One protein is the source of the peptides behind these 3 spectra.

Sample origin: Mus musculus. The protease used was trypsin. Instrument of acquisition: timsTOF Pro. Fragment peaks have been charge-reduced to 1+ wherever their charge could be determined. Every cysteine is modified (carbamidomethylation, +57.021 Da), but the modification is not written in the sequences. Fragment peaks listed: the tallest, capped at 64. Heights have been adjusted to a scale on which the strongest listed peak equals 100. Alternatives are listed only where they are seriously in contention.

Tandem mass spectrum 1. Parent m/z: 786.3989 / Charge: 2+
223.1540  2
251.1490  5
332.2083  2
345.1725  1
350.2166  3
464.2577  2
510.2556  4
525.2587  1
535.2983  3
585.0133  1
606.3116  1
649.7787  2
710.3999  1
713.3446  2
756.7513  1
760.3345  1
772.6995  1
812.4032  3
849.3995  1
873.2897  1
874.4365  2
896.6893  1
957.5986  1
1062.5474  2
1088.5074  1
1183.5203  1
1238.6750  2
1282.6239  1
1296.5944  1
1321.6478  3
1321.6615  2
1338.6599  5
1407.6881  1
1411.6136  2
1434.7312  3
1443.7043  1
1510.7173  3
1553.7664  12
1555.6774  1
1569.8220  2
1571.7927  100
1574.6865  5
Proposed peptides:
  HLVNAYNHLFESK, probability 99%
Annotated peaks: y4 at 510.2556, y7 at 874.4365, y11 at 1321.6478, y12 at 1434.7312, b2 at 251.1490, b3 at 350.2166, b4 at 464.2577, b5 at 535.2983, b7 at 812.4032, b9 at 1062.5474, b11 at 1338.6599, b12^2 at 713.3446, y3-H2O at 345.1725, y5-NH3 at 606.3116, b3-H2O at 332.2083, b12-H2O at 1407.6881, a2 at 223.1540, parent at 1571.7927

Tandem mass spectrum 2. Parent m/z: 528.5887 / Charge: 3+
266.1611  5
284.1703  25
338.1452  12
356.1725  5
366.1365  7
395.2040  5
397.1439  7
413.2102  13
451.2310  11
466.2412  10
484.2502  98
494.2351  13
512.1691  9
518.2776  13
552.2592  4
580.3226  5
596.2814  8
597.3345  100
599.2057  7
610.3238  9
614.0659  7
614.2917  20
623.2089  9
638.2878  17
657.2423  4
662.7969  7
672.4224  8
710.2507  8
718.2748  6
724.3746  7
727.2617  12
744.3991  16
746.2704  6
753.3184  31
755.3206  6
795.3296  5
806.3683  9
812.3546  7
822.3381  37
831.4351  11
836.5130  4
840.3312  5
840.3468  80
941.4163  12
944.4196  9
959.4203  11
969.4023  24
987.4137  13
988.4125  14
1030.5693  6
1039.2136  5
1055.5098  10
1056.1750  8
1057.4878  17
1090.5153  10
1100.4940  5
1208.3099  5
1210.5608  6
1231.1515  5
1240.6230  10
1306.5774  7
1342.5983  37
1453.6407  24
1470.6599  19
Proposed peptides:
  LQDHGSDSFLAEHK, probability 99%
Annotated peaks: y2 at 284.1703, y3 at 413.2102, y4 at 484.2502, y5 at 597.3345, y6 at 744.3991, y7 at 831.4351, y10 at 1090.5153, y11^2 at 614.2917, y12 at 1342.5983, y13 at 1470.6599, b4 at 494.2351, b6 at 638.2878, b7 at 753.3184, b8 at 840.3468, b9 at 987.4137, b10 at 1100.4940, y2-H2O at 266.1611, y3-H2O at 395.2040, y4-H2O at 466.2412, y12-H2O^2 at 662.7969, y13-NH3 at 1453.6407, b8-H2O at 822.3381, b9-H2O at 969.4023, a8 at 812.3546, a9 at 959.4203, int AEH at 338.1452, int DHGS at 397.1439, int LAEH at 451.2310, b9 13C at 988.4125

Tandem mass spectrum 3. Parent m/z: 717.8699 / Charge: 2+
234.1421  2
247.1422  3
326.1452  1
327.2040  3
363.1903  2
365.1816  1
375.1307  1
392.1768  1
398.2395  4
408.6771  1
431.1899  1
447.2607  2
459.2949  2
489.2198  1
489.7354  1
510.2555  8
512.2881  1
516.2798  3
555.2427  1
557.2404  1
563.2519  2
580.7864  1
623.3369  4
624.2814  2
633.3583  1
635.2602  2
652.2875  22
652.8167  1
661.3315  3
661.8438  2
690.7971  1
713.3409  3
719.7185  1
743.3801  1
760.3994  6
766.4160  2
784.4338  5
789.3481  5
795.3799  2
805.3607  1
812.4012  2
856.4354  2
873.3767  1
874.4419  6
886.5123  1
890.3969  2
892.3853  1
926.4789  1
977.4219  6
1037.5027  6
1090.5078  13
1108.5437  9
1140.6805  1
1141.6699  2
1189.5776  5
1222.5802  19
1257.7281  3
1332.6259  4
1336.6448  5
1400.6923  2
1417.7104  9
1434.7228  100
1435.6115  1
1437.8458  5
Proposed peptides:
  LVNAYNHLFESK, probability 99%
Annotated peaks: y2 at 234.1421, y3 at 363.1903, y4 at 510.2555, y5 at 623.3369, y6 at 760.3994, y7 at 874.4419, y8 at 1037.5027, y9 at 1108.5437, y10 at 1222.5802, y11^2 at 661.3315, b3 at 327.2040, b4 at 398.2395, b7 at 812.4012, y6-NH3 at 743.3801, y7-H2O at 856.4354, y11-NH3^2 at 652.8167, b7-NH3 at 795.3799

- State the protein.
  Peptidyl-prolyl cis-trans isomerase FKBP3 (Fkbp3, Q62446).

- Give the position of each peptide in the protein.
  LQDHGSDSFLAEHK (29-42), HLVNAYNHLFESK (58-70), LVNAYNHLFESK (59-70).

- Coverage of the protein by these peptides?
  They account for 27 of the protein's 224 residues (12%).